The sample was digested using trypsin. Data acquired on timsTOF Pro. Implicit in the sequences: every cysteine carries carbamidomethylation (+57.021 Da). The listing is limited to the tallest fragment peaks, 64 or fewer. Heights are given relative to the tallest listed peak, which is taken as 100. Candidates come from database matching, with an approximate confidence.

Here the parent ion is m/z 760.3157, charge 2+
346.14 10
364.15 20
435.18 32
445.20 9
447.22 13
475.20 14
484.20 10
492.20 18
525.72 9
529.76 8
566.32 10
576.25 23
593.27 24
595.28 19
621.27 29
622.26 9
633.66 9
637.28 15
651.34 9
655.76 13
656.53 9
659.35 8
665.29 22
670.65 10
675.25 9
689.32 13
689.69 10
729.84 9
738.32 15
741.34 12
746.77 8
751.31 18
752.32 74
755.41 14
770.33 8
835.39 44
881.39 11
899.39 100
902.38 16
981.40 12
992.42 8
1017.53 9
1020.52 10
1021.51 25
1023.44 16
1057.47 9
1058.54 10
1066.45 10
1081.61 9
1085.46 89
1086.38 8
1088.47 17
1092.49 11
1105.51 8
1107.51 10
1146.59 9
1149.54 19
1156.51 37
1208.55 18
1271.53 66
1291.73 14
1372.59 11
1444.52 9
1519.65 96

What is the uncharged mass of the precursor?
Subtract 1.00728 from the m/z and multiply the result by 2: 1518.617 Da.

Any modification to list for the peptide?
Yes, as follows: oxidation on M8.

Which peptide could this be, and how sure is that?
{"FTDAWFSM(ox)AGAGDK": "strong"}

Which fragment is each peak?
447.22 = y_5, 665.29 = y_7, 752.32 = y_8, 899.39 = y_9, 1085.46 = y_10, 1156.51 = y_11, 1271.53 = y_12, 1372.59 = y_13, 364.15 = b_3, 435.18 = b_4, 621.27 = b_5, 835.39 = y_9-CH4SO, 881.39 = y_9-H2O, 346.14 = b_3-H2O, 593.27 = a_5, 751.31 = p-H2O++, 1519.65 = p

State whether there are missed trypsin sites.
No missed sites.

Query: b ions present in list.
b3, b4 and b5.